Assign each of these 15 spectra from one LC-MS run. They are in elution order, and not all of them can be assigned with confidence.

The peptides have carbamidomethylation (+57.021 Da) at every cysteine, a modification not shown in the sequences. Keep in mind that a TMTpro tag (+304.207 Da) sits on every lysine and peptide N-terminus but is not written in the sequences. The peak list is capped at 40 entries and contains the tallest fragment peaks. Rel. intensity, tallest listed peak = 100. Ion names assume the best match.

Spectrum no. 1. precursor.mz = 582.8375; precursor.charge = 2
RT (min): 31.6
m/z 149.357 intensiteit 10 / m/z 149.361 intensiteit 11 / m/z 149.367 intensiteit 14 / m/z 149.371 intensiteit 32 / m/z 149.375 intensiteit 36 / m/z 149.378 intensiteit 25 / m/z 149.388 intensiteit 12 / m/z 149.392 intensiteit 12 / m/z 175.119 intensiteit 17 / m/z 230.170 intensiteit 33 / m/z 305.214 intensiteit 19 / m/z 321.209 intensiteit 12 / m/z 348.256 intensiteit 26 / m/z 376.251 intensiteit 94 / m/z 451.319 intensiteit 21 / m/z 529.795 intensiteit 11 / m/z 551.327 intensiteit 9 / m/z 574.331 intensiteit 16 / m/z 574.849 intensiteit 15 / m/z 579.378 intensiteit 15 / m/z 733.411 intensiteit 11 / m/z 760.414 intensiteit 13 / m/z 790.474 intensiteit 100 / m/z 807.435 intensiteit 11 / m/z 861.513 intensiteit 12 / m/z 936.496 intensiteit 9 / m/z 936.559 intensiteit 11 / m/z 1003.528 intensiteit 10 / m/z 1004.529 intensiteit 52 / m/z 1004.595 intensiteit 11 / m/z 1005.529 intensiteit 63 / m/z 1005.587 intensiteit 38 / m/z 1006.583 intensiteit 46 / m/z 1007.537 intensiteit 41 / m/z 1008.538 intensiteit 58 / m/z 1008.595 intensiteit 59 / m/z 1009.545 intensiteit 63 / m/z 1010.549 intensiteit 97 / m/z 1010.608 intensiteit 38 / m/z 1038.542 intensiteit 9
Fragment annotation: none
Proposed sequence: no peptide assigned

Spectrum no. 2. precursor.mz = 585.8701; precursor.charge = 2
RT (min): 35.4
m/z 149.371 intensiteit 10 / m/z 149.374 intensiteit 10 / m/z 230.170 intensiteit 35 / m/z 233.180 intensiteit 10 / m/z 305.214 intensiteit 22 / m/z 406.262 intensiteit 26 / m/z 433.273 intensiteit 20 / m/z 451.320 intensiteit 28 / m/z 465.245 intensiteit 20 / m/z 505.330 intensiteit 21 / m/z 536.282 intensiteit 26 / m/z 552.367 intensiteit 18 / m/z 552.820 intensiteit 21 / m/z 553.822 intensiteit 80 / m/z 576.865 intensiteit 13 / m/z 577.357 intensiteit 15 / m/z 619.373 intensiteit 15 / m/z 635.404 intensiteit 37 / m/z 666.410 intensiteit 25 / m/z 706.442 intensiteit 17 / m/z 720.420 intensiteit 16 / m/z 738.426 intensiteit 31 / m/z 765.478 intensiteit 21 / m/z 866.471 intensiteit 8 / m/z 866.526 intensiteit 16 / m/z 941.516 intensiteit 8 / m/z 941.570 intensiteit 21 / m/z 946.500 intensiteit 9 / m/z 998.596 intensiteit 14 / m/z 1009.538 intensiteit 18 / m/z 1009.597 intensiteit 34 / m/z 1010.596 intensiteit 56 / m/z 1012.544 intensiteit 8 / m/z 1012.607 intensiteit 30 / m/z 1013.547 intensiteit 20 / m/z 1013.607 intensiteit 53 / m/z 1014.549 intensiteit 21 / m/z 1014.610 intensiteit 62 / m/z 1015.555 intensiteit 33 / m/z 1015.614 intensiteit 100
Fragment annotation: none
Proposed sequence: no peptide assigned

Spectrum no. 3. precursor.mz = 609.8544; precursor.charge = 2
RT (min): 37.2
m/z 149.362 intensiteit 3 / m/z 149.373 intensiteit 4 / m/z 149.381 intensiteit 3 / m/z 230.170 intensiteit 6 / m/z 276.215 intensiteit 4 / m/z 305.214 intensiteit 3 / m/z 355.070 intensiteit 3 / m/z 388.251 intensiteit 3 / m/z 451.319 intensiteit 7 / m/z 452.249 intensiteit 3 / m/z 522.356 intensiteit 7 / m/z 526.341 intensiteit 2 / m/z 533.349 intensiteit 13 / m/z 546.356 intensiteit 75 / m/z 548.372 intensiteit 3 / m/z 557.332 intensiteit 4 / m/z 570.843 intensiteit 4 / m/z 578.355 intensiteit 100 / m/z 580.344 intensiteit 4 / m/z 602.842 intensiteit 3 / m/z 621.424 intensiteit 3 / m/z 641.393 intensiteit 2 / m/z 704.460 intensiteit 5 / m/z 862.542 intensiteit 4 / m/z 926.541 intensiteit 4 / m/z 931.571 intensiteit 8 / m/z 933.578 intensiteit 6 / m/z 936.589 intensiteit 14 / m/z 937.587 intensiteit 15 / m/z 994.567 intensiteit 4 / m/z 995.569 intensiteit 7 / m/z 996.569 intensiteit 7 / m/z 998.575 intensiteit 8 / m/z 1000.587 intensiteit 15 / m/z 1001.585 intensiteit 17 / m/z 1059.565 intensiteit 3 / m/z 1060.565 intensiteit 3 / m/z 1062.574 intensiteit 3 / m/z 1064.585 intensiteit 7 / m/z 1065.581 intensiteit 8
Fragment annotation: none
Proposed sequence: unidentified

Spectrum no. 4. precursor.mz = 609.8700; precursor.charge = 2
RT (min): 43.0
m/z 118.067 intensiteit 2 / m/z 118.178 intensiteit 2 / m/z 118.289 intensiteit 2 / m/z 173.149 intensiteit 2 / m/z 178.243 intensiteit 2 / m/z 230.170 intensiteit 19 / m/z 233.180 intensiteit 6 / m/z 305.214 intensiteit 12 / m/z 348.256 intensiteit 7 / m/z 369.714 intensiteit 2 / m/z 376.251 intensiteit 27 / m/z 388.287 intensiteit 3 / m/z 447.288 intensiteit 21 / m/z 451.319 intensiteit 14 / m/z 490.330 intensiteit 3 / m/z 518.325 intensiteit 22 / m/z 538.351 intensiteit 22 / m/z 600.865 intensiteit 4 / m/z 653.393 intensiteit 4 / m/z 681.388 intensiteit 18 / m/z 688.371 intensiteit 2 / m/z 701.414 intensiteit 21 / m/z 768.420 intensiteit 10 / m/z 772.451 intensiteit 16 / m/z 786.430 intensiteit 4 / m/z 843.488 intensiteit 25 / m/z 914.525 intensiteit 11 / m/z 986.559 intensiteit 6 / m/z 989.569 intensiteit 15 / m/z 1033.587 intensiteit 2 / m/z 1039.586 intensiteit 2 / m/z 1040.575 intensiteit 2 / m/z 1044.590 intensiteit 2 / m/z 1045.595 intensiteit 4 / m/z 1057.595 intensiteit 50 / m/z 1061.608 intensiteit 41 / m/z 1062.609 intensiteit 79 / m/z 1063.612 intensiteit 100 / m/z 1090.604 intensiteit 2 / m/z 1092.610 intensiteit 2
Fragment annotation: none
Proposed sequence: no peptide assigned

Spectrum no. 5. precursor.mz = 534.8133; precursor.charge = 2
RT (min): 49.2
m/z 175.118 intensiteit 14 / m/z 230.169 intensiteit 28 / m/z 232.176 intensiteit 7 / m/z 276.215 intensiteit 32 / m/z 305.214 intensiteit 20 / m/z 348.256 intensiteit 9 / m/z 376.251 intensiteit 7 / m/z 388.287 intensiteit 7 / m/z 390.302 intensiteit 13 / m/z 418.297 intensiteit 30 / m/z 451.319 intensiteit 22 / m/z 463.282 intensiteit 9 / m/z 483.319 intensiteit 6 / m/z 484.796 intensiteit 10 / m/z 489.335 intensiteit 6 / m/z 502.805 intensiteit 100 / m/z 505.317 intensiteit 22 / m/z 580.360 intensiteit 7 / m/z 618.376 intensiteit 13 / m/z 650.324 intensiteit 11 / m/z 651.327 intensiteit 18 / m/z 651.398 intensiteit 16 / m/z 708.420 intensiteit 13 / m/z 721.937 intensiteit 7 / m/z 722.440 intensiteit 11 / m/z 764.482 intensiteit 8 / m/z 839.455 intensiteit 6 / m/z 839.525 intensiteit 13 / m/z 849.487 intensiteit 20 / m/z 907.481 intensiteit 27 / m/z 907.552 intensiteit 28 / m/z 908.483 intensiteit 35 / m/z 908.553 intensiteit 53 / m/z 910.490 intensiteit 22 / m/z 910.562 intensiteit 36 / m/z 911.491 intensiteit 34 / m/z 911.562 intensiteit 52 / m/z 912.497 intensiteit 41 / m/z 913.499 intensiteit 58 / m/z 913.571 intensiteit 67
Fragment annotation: none
Proposed sequence: none found

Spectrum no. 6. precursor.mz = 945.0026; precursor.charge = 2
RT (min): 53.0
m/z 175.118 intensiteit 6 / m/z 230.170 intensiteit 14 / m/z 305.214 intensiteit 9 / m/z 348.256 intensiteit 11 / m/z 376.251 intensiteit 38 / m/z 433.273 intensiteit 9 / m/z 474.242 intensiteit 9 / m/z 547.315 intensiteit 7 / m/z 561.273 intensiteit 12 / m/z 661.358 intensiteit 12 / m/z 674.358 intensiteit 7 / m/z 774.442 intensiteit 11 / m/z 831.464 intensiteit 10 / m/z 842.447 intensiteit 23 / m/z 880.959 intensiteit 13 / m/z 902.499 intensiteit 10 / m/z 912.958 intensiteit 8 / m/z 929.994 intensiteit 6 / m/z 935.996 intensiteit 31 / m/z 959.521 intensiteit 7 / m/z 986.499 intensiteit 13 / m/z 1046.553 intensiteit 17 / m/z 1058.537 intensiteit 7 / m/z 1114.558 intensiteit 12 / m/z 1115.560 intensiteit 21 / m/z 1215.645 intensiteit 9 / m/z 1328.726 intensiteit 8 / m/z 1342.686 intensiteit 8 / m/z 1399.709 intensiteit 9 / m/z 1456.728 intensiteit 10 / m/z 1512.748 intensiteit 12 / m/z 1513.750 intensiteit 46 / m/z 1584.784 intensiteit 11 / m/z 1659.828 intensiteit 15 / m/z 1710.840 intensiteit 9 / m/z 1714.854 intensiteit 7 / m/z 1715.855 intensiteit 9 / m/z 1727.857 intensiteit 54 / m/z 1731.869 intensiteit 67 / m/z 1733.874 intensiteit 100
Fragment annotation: none
Proposed sequence: no peptide assigned
A peptide near this m/z would explain some peaks: AGGGGGLGAGSPALSGGQGR, 2+, precursor 944.50. Ions: y1 at 175.12; b2 at 433.27; y5 at 474.24; b4 at 547.32; y6 at 561.27; b6 at 661.36; y7 at 674.36; b7 at 774.44; b8 at 831.46; y9 at 842.45; b9 at 902.50; b10 at 959.52; y11 at 986.50; b11 at 1046.55; y13 at 1114.56; y19 at 1512.75

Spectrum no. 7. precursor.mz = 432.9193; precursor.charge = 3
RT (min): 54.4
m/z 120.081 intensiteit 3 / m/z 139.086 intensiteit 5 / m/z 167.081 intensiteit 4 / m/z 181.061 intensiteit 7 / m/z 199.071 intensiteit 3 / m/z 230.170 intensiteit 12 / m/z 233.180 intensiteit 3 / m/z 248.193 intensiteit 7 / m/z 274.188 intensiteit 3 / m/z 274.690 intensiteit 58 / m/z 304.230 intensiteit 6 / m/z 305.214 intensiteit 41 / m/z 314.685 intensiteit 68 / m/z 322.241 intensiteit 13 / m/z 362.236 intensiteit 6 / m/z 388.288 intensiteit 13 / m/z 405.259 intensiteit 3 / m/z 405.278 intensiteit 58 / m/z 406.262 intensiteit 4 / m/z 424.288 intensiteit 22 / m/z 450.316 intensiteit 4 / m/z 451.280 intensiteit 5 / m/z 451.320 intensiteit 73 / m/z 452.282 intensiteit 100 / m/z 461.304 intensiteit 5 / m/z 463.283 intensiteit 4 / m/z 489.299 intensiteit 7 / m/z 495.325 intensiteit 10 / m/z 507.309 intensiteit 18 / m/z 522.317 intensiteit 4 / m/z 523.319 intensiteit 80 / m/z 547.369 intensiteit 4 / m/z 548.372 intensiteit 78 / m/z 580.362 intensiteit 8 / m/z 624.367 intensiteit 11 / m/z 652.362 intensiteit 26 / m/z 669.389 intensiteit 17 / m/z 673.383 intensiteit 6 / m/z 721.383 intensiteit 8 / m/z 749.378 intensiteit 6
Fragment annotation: none
Proposed sequence: no reliable match

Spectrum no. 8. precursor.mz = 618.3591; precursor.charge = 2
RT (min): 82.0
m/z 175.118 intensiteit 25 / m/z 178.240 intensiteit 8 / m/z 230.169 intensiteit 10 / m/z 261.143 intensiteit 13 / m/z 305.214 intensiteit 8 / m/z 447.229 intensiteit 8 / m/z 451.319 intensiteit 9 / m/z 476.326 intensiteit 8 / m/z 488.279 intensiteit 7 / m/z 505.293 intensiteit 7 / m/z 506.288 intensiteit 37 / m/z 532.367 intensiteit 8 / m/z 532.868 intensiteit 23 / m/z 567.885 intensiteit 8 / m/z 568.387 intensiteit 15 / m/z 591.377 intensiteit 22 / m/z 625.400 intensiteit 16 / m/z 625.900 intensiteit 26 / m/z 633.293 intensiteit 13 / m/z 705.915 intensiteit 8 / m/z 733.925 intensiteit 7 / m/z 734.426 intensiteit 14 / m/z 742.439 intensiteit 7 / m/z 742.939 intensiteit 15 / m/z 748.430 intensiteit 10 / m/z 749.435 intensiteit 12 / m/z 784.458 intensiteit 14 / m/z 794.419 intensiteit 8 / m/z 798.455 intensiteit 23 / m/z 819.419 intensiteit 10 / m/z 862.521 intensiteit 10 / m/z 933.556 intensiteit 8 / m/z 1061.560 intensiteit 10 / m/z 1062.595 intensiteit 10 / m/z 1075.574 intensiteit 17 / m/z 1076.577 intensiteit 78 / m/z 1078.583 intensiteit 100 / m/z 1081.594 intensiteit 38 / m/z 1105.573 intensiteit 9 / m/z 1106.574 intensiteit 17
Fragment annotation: none
Proposed sequence: no reliable match

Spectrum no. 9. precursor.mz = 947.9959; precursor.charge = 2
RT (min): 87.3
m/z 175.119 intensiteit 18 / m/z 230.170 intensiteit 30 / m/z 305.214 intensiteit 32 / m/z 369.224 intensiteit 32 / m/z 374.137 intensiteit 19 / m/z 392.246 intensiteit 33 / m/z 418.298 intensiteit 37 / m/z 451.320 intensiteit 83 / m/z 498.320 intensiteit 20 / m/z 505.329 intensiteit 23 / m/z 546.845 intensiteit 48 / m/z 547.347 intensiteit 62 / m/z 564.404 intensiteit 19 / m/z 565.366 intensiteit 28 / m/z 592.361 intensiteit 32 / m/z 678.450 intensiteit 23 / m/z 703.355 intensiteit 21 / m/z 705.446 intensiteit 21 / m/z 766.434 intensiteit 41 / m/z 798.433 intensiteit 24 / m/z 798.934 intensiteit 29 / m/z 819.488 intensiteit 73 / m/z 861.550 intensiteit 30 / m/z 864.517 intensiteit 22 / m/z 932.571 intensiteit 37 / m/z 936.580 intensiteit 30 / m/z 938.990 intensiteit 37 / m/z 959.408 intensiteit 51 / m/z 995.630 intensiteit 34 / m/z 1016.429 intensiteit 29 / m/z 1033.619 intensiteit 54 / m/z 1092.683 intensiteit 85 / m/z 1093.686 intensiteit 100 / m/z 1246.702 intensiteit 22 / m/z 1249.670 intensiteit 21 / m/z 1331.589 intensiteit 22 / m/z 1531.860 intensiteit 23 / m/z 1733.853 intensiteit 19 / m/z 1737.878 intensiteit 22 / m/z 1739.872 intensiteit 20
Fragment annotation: none
Proposed sequence: none found
A peptide near this m/z would explain some peaks: LSSLNLTPDPEM(+15.99)EPPPKPPR, 3+, precursor 947.19. Ions: y1 at 175.12; y3 at 369.22; b2 at 505.33; b3 at 592.36; b4 at 705.45; b5 at 819.49; b6 at 932.57; y6 at 995.63; b7 at 1033.62; y7 at 1092.68

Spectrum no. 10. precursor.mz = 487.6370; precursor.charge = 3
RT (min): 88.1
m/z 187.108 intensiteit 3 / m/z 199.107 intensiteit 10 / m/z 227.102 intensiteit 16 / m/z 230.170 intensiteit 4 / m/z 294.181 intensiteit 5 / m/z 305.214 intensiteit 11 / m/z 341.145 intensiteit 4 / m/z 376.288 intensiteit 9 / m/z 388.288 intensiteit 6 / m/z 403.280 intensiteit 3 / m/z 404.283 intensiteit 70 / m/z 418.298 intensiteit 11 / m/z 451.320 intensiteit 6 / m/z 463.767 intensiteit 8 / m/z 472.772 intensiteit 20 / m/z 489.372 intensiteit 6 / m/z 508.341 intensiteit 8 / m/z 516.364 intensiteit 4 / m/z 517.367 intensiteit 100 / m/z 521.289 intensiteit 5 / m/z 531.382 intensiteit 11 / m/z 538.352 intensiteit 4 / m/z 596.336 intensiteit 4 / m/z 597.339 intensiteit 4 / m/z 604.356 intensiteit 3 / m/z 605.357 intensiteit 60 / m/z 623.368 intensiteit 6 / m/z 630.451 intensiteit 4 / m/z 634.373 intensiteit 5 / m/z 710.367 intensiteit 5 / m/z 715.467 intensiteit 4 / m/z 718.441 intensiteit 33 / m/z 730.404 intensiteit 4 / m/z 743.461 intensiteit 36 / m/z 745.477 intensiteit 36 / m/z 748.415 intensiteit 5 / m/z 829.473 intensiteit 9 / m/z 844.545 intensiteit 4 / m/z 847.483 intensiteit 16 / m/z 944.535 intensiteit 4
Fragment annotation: none
Proposed sequence: no reliable match

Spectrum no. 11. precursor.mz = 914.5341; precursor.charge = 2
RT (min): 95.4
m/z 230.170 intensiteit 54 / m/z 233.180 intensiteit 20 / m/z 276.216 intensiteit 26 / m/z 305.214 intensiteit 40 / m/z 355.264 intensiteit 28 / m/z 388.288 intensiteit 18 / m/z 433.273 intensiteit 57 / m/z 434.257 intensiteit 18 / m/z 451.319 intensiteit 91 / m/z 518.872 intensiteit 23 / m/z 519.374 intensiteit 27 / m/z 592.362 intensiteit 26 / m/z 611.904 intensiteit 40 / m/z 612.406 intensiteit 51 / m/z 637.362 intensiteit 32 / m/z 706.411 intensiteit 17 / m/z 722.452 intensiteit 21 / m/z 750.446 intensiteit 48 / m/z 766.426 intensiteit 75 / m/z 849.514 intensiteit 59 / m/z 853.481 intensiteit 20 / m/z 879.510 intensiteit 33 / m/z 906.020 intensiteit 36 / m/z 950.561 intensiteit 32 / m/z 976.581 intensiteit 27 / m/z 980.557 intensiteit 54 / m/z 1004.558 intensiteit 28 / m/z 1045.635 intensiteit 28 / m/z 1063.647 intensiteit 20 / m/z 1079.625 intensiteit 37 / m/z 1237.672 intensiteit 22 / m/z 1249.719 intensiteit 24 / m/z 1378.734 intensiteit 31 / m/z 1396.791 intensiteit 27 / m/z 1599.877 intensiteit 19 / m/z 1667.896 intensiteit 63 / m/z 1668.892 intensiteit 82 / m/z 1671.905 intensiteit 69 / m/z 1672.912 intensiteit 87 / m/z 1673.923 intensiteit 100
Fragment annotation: none
Proposed sequence: unknown

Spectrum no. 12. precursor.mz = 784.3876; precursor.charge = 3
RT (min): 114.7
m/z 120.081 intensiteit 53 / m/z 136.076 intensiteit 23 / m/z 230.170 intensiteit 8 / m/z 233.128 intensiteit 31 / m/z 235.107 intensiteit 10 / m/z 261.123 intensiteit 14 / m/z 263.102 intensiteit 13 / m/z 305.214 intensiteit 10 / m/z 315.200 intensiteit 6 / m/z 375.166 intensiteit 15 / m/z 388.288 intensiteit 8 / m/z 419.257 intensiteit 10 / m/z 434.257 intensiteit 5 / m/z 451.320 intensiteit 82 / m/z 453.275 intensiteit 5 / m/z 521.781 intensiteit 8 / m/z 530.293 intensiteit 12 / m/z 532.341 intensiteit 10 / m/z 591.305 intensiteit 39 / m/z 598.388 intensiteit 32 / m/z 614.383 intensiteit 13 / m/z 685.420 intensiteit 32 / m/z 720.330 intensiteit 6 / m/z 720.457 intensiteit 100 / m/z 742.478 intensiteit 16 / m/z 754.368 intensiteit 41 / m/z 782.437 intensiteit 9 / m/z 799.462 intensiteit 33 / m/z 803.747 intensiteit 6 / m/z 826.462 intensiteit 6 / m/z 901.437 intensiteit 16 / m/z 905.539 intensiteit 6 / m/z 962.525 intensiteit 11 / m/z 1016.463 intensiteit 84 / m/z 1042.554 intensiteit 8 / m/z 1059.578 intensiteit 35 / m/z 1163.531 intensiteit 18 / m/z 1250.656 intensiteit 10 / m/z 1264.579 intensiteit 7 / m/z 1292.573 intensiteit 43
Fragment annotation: none
Proposed sequence: no confident match

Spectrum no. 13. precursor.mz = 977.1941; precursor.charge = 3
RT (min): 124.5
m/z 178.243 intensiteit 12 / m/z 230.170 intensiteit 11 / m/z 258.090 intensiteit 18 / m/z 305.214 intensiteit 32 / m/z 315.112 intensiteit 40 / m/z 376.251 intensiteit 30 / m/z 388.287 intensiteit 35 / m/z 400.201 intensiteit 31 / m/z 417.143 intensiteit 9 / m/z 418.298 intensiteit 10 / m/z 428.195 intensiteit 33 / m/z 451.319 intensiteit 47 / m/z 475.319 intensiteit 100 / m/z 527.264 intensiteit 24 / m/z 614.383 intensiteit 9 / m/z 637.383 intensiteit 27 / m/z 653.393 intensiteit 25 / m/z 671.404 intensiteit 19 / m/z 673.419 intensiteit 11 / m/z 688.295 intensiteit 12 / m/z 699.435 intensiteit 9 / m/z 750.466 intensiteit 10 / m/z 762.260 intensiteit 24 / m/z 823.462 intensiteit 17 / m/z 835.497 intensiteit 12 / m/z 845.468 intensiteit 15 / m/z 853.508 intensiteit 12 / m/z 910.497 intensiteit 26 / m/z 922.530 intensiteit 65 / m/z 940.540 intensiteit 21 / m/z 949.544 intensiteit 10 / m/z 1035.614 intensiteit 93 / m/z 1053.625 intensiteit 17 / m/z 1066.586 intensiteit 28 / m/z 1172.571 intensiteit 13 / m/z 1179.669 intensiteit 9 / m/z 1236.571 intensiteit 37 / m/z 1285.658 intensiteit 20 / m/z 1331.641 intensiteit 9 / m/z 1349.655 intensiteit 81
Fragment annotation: none
Proposed sequence: unknown

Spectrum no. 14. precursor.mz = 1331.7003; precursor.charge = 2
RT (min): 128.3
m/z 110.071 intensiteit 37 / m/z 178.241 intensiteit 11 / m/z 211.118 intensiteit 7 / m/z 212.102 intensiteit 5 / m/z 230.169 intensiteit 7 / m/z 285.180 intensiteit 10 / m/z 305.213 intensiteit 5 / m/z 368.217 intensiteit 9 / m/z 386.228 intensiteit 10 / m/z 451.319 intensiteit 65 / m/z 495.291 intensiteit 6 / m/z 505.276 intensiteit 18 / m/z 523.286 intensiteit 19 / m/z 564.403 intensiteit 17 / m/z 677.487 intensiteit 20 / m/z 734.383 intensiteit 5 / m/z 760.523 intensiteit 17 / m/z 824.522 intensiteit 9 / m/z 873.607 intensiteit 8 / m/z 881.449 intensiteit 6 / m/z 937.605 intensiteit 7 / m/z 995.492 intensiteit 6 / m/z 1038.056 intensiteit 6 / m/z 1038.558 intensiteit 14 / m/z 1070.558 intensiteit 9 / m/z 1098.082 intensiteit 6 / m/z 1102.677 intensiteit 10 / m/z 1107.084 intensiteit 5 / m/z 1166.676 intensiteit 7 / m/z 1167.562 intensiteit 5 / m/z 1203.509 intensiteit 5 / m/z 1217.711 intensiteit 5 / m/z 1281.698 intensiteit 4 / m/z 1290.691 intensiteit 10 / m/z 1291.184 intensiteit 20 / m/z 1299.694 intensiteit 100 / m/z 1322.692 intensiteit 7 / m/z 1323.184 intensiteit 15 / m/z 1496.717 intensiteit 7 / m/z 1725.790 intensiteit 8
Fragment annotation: none
Proposed sequence: no confident match

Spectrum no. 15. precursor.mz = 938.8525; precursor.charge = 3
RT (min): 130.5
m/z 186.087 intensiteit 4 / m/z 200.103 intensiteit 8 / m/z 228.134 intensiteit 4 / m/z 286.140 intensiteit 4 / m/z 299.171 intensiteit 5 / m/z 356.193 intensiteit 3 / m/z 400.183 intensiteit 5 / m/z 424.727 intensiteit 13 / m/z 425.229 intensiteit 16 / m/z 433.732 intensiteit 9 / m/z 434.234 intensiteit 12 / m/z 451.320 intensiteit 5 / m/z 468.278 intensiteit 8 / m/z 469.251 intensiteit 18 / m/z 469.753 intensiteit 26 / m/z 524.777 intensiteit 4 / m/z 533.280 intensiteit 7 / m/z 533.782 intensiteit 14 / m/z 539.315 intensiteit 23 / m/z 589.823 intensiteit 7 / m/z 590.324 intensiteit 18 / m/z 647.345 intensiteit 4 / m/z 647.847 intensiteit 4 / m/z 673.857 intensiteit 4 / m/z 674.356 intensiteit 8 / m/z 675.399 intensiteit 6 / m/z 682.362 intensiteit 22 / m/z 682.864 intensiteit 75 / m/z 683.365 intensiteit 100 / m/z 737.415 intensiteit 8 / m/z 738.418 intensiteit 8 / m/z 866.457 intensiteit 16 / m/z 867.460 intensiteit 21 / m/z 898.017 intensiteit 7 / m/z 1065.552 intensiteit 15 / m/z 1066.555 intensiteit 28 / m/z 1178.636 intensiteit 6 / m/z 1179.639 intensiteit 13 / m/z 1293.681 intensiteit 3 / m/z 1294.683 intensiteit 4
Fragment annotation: none
Proposed sequence: no confident match

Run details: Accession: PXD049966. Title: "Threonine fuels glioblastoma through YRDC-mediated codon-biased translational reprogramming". In terms of species, the sample is from Homo sapiens. Experimental condition: strain: GSC456; material: glioblastoma stem cells; health: glioblastoma; fraction: 04. Cleavage enzyme: trypsin. Which instrument and fragmentation? Orbitrap Fusion Lumos and HCD.